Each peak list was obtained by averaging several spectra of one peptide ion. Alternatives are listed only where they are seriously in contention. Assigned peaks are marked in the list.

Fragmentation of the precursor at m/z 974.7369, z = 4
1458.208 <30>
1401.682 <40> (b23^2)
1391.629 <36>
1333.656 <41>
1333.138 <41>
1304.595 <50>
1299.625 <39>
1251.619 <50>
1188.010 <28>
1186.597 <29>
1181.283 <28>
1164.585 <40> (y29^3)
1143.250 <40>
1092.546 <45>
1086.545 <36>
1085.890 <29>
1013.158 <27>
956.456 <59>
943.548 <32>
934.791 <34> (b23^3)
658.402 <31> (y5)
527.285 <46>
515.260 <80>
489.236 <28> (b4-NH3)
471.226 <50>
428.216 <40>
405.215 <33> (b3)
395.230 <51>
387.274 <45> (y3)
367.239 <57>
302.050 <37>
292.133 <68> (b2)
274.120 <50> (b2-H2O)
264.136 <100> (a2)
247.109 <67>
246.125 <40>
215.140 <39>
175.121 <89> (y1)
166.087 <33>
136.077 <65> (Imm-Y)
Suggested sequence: QYITALNIIHYMHDKYSYEASLM(+15.99)ALHDRDVIR (0.35); or QYITALNIIHYM(+15.99)HDKYSYEASLMALHDRDVIR (0.25)

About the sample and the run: Organism(s): Escherichia coli. The method of fragmentation was HCD.